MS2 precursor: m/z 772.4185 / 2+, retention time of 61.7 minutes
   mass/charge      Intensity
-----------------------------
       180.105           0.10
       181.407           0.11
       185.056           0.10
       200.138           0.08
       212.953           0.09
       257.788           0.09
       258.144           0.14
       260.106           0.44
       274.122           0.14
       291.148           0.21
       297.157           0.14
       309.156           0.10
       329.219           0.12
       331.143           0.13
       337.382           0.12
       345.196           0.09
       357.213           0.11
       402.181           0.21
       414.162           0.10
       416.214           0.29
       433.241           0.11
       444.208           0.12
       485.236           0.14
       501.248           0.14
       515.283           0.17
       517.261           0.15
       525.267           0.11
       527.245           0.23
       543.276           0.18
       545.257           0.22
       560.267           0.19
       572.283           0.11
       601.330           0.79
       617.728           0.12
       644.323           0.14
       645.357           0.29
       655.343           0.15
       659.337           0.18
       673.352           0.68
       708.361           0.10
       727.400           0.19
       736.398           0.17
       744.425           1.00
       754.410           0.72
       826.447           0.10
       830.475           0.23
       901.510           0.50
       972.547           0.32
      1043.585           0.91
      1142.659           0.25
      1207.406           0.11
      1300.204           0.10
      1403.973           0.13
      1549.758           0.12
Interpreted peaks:
200.138  y2-H2O+
274.122  b3+
297.157  int PAQ
331.143  int AMQ
402.181  b4+
416.214  y4-NH3+
433.241  y4+
501.248  b5+
572.283  b6+
601.330  y6+
830.475  y8+
901.510  y9+
972.547  y10+
1043.585  y11+
1142.659  y12+
Top candidate: AAMQVAAATKPAQSAK
Probability: 99%
Lower-ranked matches: -
Elemental formula: C65H114N20O21S; Calculated mass: 1542.8188 Da; Mass error: +2.4 ppm; Bonds covered: 8 of 15; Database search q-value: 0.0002; Termini: one end was not made by the enzyme

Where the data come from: The biological material was derived from Chlorobaculum tepidum TLS. The sample: material: whole cell lysate; time: 20 hours post incubation. Proteins were proteolysed with trypsin. The method of fragmentation was HCD.